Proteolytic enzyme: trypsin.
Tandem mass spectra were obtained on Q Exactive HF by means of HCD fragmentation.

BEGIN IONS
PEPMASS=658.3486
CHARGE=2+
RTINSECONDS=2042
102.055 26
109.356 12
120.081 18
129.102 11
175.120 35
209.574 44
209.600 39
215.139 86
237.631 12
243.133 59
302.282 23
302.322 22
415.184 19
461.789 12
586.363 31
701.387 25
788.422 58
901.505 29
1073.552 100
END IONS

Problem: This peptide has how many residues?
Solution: Peptide length = 12 residues.

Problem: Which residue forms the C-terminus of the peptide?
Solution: Arginine (R).

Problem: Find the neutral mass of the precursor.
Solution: M = (m/z − 1.00728) × 2 = 1314.683 Da.

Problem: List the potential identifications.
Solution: LEGDISDLNAIR, high

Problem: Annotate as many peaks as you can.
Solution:
102.055: imm E
175.120: y1
215.139: a2
243.133: b2
415.184: b4
586.363: y5
701.387: y6
788.422: y7
901.505: y8
1073.552: y10

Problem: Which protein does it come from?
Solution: Dihydrolipoamide acetyltransferase component of pyruvate dehydrogenase complex (G6F51_006651, A0A9P6YAJ0, Rhizopus oryzae), residues 299 to 310; number of other genes with the same peptide: 1.

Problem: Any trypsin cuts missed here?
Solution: Zero.

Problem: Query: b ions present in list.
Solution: b2 and b4.